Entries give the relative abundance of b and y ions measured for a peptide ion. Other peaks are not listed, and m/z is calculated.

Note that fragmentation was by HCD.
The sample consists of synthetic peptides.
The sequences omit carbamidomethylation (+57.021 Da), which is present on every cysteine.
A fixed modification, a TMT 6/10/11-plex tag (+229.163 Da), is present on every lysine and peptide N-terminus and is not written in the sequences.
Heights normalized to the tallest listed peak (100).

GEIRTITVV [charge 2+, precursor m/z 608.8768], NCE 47
x=118.0863, y=7.0, id=y1
x=217.1547, y=12.0, id=y2
x=287.1917, y=20.0, id=b1
x=343.2133, y=24.0, id=b4(2+)
x=393.7372, y=12.0, id=b5(2+)
x=416.2343, y=100.0, id=b2
x=450.2792, y=6.0, id=b6(2+)
x=500.8031, y=6.0, id=b7(2+)
x=529.3184, y=51.0, id=b3
x=550.3373, y=8.0, id=b8(2+)
x=688.4352, y=6.0, id=y6
x=801.5193, y=23.0, id=y7

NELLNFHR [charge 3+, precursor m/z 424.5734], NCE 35
x=156.5926, y=2.0, id=y2(2+)
x=175.1190, y=86.0, id=y1
x=312.1779, y=20.0, id=y2
x=344.2131, y=24.0, id=b1
x=459.2463, y=18.0, id=y3
x=473.2557, y=100.0, id=b2
x=549.3007, y=3.0, id=b7(2+)
x=573.2892, y=27.0, id=y4
x=586.3398, y=36.0, id=b3
x=686.3733, y=10.0, id=y5
x=699.4238, y=8.0, id=b4
x=813.4668, y=3.0, id=b5
x=960.5352, y=7.0, id=b6

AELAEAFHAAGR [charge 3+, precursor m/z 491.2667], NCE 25
x=175.1190, y=21.0, id=y1
x=232.1404, y=6.0, id=y2
x=256.1404, y=85.0, id=y5(2+)
x=301.2073, y=3.0, id=b1
x=303.1775, y=30.0, id=y3
x=329.6746, y=34.0, id=y6(2+)
x=365.1932, y=48.0, id=y7(2+)
x=374.2146, y=100.0, id=y4
x=429.7145, y=9.0, id=y8(2+)
x=465.2330, y=6.0, id=y9(2+)
x=511.2736, y=98.0, id=y5
x=543.3340, y=27.0, id=b3
x=549.7927, y=47.0, id=b8(2+)
x=585.3113, y=21.0, id=b9(2+)
x=614.3711, y=32.0, id=b4
x=620.8298, y=7.0, id=b10(2+)
x=649.3406, y=3.0, id=b11(2+)
x=658.3420, y=36.0, id=y6
x=729.3791, y=18.0, id=y7
x=743.4137, y=56.0, id=b5
x=814.4508, y=51.0, id=b6
x=858.4217, y=6.0, id=y8
x=961.5192, y=36.0, id=b7

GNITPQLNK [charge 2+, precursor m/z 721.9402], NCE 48
x=287.1917, y=34.0, id=b1
x=376.2757, y=21.0, id=y1
x=401.2346, y=100.0, id=b2
x=490.3187, y=17.0, id=y2
x=514.3187, y=29.0, id=b3
x=603.4027, y=11.0, id=y3
x=615.3663, y=17.0, id=b4
x=712.4191, y=1.0, id=b5
x=731.4613, y=2.0, id=y4
x=828.5141, y=8.0, id=y5
x=840.4777, y=3.0, id=b6
x=929.5618, y=1.0, id=y6

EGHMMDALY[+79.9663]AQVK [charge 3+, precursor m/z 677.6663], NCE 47
x=277.1502, y=69.0, id=b3(2+)
x=342.6705, y=35.0, id=b4(2+)
x=359.2128, y=15.0, id=b1
x=376.2757, y=62.0, id=y1
x=408.1907, y=7.0, id=b5(2+)
x=416.2343, y=38.0, id=b2
x=465.7042, y=81.0, id=b6(2+)
x=475.3441, y=31.0, id=y2
x=501.2227, y=11.0, id=b7(2+)
x=553.2932, y=100.0, id=b3
x=603.4027, y=9.0, id=y3
x=674.4398, y=11.0, id=y4
x=684.3337, y=13.0, id=b4
x=815.3741, y=2.0, id=b5
x=917.4695, y=2.0, id=y5
x=930.4011, y=11.0, id=b6
x=1001.4382, y=2.0, id=b7

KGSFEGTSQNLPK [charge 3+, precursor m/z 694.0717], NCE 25
x=237.1679, y=3.6, id=y2(2+)
x=376.2757, y=10.7, id=y1
x=473.3285, y=92.9, id=y2
x=504.2999, y=14.3, id=b5(2+)
x=583.3345, y=14.3, id=b7(2+)
x=586.4125, y=10.7, id=y3
x=626.8505, y=10.7, id=b8(2+)
x=690.8798, y=32.2, id=b9(2+)
x=700.4555, y=17.9, id=y4
x=747.3935, y=7.1, id=y12(2+)
x=747.9013, y=60.7, id=b10(2+)
x=804.4433, y=100.0, id=b11(2+)
x=828.5141, y=3.6, id=y5
x=915.5461, y=7.1, id=y6
x=1007.5926, y=3.6, id=b5
x=1073.6152, y=3.6, id=y8

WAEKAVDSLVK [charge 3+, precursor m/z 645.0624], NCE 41
x=376.2757, y=74.0, id=y1
x=416.2495, y=36.0, id=b1
x=475.3441, y=38.0, id=y2
x=487.2866, y=45.0, id=b2
x=522.8157, y=36.0, id=b5(2+)
x=572.3500, y=18.0, id=b6(2+)
x=588.4282, y=14.0, id=y3
x=616.3292, y=27.0, id=b3
x=629.8635, y=100.0, id=b7(2+)
x=659.4290, y=14.0, id=y8(2+)
x=673.3795, y=44.0, id=b8(2+)
x=675.4603, y=71.0, id=y4
x=723.9503, y=9.0, id=y9(2+)
x=729.9215, y=23.0, id=b9(2+)
x=759.4688, y=27.0, id=y10(2+)
x=779.4557, y=11.0, id=b10(2+)
x=790.4872, y=33.0, id=y5
x=960.5927, y=18.0, id=y7
x=973.5871, y=5.0, id=b4
x=1044.6243, y=4.0, id=b5
x=1143.6926, y=4.0, id=b6
x=1258.7196, y=7.0, id=b7
x=1345.7516, y=4.0, id=b8
x=1458.8357, y=2.0, id=b9
x=1557.9041, y=1.0, id=b10

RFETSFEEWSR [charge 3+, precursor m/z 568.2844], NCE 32
x=175.1190, y=42.0, id=y1
x=193.6393, y=10.0, id=b1(2+)
x=262.1510, y=12.0, id=y2
x=267.1735, y=4.0, id=b2(2+)
x=331.6948, y=44.0, id=b3(2+)
x=353.6614, y=1.0, id=y5(2+)
x=382.2186, y=10.0, id=b4(2+)
x=386.2713, y=2.0, id=b1
x=425.7346, y=15.0, id=b5(2+)
x=427.1956, y=5.0, id=y6(2+)
x=448.2303, y=49.0, id=y3
x=499.2689, y=16.0, id=b6(2+)
x=533.3397, y=6.0, id=b2
x=563.7902, y=53.0, id=b7(2+)
x=577.2729, y=45.0, id=y4
x=628.3115, y=100.0, id=b8(2+)
x=662.3823, y=3.0, id=b3
x=706.3155, y=47.0, id=y5
x=721.3511, y=26.0, id=b9(2+)
x=763.4300, y=1.0, id=b4
x=764.8671, y=24.0, id=b10(2+)
x=850.4620, y=5.0, id=b5
x=853.3839, y=29.0, id=y6
x=940.4159, y=23.0, id=y7
x=997.5305, y=3.0, id=b6
x=1041.4636, y=22.0, id=y8
x=1126.5730, y=4.0, id=b7
x=1170.5062, y=3.0, id=y9
x=1255.6156, y=11.0, id=b8
x=1317.5746, y=3.0, id=y10

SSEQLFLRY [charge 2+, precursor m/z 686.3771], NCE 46
x=182.0812, y=2.0, id=y1
x=317.2022, y=13.0, id=b1
x=338.1823, y=7.0, id=y2
x=404.2343, y=15.0, id=b2
x=451.2664, y=4.0, id=y3
x=533.2769, y=60.0, id=b3
x=598.3348, y=3.0, id=y4
x=661.3354, y=100.0, id=b4
x=711.4188, y=3.0, id=y5
x=774.4195, y=35.0, id=b5
x=839.4774, y=5.0, id=y6
x=921.4879, y=6.0, id=b6
x=968.5200, y=1.0, id=y7
x=1055.5520, y=7.0, id=y8

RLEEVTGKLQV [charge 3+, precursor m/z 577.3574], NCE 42
x=118.0863, y=7.0, id=y1
x=193.6393, y=15.0, id=b1(2+)
x=246.1448, y=9.0, id=y2
x=314.7026, y=38.0, id=b3(2+)
x=379.2239, y=100.0, id=b4(2+)
x=386.2713, y=10.0, id=b1
x=428.7581, y=20.0, id=b5(2+)
x=479.2820, y=12.0, id=b6(2+)
x=507.7927, y=10.0, id=b7(2+)
x=628.3979, y=22.0, id=b3
x=686.4216, y=48.0, id=b8(2+)
x=742.9637, y=19.0, id=b9(2+)
x=757.4406, y=37.0, id=b4
x=773.5082, y=26.0, id=y5
x=856.5090, y=12.0, id=b5
x=874.5559, y=27.0, id=y6
x=973.6243, y=7.0, id=y7
x=1014.5781, y=19.0, id=b7

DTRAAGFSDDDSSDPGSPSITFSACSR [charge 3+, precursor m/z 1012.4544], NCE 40
x=175.1190, y=47.0, id=y1
x=262.1510, y=7.0, id=y2
x=301.6766, y=6.0, id=b3(2+)
x=345.1971, y=55.0, id=b1
x=422.1816, y=7.0, id=y3
x=446.2448, y=5.0, id=b2
x=493.2188, y=19.0, id=y4
x=575.7881, y=65.0, id=b9(2+)
x=580.2508, y=32.0, id=y5
x=602.3459, y=12.0, id=b3
x=633.3016, y=57.0, id=b10(2+)
x=690.8151, y=87.0, id=b11(2+)
x=727.3192, y=23.0, id=y6
x=734.3311, y=19.0, id=b12(2+)
x=777.8471, y=8.0, id=b13(2+)
x=828.3669, y=75.0, id=y7
x=835.3606, y=100.0, id=b14(2+)
x=941.4509, y=28.0, id=y8
x=948.5101, y=16.0, id=b7
x=1028.4829, y=42.0, id=y9
x=1035.5421, y=7.0, id=b8
x=1125.5358, y=96.0, id=y10
x=1150.5690, y=17.0, id=b9
x=1212.5677, y=16.0, id=y11
x=1265.5959, y=8.0, id=b10
x=1269.5892, y=26.0, id=y12
x=1366.6420, y=96.0, id=y13
x=1380.6229, y=10.0, id=b11
x=1669.7139, y=11.0, id=b14